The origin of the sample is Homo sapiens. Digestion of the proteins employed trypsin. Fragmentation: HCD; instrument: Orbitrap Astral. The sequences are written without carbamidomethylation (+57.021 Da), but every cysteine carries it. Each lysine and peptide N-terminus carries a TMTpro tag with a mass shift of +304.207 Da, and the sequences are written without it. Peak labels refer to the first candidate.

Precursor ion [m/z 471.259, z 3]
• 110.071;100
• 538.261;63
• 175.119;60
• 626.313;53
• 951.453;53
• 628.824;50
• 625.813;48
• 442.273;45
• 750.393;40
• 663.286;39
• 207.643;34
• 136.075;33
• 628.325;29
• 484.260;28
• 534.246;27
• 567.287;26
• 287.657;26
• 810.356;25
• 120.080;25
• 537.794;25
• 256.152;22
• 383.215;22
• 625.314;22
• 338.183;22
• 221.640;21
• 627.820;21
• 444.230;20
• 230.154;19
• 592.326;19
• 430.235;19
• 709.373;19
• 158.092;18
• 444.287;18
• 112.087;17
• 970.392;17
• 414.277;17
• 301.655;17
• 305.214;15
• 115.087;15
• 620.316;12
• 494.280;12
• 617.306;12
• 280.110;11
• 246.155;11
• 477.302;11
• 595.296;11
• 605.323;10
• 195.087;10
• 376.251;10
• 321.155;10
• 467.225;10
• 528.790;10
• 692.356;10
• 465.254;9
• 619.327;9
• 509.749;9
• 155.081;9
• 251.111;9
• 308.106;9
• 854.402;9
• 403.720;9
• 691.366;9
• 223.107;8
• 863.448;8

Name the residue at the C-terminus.
That is arginine (R).

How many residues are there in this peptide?
Its length is 10 residues.

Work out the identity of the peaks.
175.119 y1; 338.183 y2; 567.287 y5; 854.402 y8; 951.453 y9; 494.280 b7(2+); 537.794 b8(2+); 619.327 b9(2+); 158.092 y1-NH3; 321.155 y2-NH3; 467.225 y9-H2O(2+); 528.790 b8-H2O(2+); 465.254 precursor-H2O(3+); 112.087 imm. R-NH3; 136.075 imm. Y; 305.214 whole tag

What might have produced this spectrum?
#1 RPGTEAASYR	99%